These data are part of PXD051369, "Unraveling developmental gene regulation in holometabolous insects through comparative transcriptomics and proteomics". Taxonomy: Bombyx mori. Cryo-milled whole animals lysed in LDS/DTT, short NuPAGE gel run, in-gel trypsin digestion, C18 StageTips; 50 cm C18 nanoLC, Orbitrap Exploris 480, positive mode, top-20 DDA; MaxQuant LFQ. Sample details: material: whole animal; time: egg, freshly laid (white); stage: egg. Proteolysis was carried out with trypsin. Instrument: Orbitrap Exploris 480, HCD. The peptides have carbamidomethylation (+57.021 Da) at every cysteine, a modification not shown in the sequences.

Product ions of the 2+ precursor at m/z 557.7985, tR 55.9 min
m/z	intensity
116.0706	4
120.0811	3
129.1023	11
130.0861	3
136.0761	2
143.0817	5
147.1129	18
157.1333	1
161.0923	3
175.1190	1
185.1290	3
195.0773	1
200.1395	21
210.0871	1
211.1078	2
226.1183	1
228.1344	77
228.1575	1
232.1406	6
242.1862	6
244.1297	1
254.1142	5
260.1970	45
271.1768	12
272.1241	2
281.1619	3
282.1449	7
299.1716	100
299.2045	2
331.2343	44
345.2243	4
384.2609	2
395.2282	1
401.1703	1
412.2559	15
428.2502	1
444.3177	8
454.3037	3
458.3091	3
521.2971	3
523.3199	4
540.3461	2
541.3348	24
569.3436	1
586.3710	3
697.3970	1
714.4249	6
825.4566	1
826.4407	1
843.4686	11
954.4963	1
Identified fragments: 116.0706: a1, 175.1190: y1, 232.1406: y2, 244.1297: a2, 254.1142: b2-18, 272.1241: b2, 345.2243: y3, 401.1703: b3, 458.3091: y4, 569.3436: y5-17, 586.3710: y5, 697.3970: y6-17, 714.4249: y6, 825.4566: y7-18, 826.4407: y7-17, 843.4686: y7, 954.4963: y8-17
What it could be: {"[Acetyl]-TQEQQLIGR": "40%"}
Observed mass: 1113.582 Da